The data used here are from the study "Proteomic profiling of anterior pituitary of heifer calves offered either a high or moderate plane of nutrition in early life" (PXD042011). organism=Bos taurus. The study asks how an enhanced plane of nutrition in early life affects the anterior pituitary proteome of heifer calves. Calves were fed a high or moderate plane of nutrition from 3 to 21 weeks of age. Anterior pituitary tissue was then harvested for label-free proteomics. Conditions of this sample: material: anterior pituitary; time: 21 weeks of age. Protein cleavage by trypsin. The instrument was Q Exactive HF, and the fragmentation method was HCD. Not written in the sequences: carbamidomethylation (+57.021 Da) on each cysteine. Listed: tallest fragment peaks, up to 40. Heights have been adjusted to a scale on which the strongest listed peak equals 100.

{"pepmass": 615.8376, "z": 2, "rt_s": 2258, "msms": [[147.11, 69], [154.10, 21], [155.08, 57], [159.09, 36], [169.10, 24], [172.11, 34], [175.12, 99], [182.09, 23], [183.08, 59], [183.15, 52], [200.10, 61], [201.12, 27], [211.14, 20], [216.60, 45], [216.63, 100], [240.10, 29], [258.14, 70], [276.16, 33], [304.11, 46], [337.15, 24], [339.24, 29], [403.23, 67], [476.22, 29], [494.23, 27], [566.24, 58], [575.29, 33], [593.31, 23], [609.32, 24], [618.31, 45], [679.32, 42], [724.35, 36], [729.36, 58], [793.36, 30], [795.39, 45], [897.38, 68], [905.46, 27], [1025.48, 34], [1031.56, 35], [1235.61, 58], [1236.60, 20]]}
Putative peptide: AQQSLDLIQSK (prob. 0.60); alternatively something else (prob. 0.40)
Measured neutral mass: 1229.661 Da
Ions assigned: 147.11 is y1 +K, 1031.56 is y9, 200.10 is b2 +AQ, 182.09 is b2-H2O, 183.08 is b2-NH3, 172.11 is a2
Further peaks fit a co-eluting peptide: M[Oxidation]RDFINQQADAYVEK [z=3] - 276.16 is y2, 566.24 is b4, 609.32 is y5, 679.32 is b5, 724.35 is y6, 795.39 is y7